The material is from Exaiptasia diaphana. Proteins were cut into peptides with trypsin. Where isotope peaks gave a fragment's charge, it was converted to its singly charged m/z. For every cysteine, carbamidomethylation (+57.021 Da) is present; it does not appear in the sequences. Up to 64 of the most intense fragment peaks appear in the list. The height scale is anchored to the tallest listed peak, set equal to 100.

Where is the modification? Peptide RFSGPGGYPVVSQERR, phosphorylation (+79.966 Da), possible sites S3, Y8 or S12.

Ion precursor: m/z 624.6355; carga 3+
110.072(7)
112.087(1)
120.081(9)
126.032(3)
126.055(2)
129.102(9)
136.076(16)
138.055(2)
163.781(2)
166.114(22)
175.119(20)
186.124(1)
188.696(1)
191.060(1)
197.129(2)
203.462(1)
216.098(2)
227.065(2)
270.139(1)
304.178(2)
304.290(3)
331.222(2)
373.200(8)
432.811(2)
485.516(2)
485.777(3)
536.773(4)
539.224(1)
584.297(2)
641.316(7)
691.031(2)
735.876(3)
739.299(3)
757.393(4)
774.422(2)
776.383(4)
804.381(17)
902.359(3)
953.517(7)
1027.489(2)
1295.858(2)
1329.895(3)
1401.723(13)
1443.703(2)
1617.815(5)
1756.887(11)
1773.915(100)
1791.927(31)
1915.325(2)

S3 fits b7 at 739.299 and y13 at 1401.723; the alternative, Y8, fails to. The assignment to S3 agrees with y8++ at 485.777, b8 at 902.359 and y13 at 1401.723, while the assignment to S12 does not. The answer is S3, corresponding to RFS[Phospho]GPGGYPVVSQERR.

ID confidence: 99%
Assigned peaks: immonium R-NH3 112.087 | immonium F 120.081 | immonium Y 136.076 | y2++ 166.114 | y1 175.119 | int PV 197.129 | int SQ 216.098 | b2 304.178 | y2 331.222 | b3-H3PO4 373.200 | y8++ 485.777 | b6-H3PO4 584.297 | b7-H3PO4 641.316 | y14-H3PO4++ 735.876 | b7 739.299 | y6-NH3 757.393 | y6 774.422 | b8-H3PO4 804.381 | b8 902.359 | y8-NH3 953.517 | y13 1401.723 | b14-H3PO4 1443.703 | y15-H3PO4 1617.815